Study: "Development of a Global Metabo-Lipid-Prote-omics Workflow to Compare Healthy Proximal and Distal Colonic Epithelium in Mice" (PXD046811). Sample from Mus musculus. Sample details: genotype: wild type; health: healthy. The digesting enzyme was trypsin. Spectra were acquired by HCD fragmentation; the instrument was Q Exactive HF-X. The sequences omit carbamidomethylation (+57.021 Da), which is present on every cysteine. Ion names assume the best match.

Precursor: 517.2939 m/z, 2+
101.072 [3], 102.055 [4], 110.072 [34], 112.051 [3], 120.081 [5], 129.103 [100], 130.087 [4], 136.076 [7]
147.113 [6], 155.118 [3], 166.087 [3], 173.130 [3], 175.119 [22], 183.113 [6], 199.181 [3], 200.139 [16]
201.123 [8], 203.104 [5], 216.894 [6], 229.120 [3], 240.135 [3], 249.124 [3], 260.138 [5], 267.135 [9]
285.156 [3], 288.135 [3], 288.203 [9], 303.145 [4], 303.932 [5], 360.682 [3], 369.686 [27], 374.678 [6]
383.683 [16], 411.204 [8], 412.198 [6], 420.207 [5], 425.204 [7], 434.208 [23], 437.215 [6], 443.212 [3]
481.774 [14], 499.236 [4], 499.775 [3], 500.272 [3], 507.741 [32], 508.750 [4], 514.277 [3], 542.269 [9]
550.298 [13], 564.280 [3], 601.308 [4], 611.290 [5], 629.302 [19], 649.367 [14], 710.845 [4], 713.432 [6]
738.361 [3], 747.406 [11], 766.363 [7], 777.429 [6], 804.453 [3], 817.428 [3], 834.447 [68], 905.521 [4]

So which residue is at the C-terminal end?
Arginine (R)

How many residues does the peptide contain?
Its length is 9 residues.

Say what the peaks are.
175.12 = y(1); 437.22 = y(3); 550.30 = y(4); 649.37 = y(5); 777.43 = y(6); 834.45 = y(7); 481.77 = y(8)^2; 200.14 = b(2); 817.43 = y(7)-NH3; 183.11 = b(2)-NH3; 240.14 = b(3)-NH3; 285.16 = internal GQV; 101.07 = Q immonium; 120.08 = F immonium

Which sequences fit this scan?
{"AKGQVLFDR": "secure, 99%"}

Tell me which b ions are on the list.
b2.

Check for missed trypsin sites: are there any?
1, C-terminal to K2.